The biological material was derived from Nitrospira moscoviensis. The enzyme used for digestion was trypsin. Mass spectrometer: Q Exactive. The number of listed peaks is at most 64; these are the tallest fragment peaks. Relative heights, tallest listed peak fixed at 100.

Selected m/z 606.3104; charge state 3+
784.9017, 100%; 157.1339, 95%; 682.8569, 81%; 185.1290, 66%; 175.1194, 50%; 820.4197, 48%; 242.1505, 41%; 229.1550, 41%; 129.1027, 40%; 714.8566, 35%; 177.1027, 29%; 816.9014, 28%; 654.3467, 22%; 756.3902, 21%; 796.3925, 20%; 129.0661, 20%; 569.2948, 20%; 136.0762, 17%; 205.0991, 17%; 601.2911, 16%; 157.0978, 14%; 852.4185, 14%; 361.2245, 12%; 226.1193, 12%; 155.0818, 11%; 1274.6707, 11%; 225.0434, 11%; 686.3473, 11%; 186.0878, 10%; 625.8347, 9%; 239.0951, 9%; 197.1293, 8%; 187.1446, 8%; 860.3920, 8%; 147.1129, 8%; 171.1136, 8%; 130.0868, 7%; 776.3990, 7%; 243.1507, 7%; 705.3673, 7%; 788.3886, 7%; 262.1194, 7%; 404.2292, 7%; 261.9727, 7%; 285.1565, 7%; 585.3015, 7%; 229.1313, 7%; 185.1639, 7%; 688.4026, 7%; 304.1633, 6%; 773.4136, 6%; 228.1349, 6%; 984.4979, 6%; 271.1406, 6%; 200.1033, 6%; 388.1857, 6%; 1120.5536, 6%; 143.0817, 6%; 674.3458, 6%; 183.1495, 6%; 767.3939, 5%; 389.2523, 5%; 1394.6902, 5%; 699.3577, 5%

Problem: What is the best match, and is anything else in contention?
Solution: LAGFGGLGQRPNPM[Oxidation]TER
Match confidence: 99%

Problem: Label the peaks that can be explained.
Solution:
- 157.1339: a2
- 175.1194: y1
- 185.1290: b2
- 228.1349: internal GGL
- 242.1505: b3
- 262.1194: internal GFG
- 285.1565: internal GGLG
- 304.1633: y2
- 388.1857: y3-NH3
- 569.2948: y10-CH4SO^2
- 585.3015: y5-CH4SO
- 601.2911: y10^2
- 654.3467: y12-CH4SO^2
- 682.8569: y13-CH4SO^2
- 686.3473: y12^2
- 714.8566: y13^2
- 756.3902: y14-CH4SO^2
- 784.9017: y15-CH4SO^2
- 788.3886: y14^2
- 796.3925: y7-CH4SO
- 816.9014: y15^2
- 820.4197: y16-CH4SO^2
- 852.4185: y16^2
- 860.3920: y7
- 1394.6902: b14-H2O
Another precursor seems to contribute: AGAGANTIAATIHPYPTQAEVNKK (4+), giving b2 129.0661, y1 147.1129, b3 200.1033, y3 389.2523, y6 688.4026, y11 1274.6707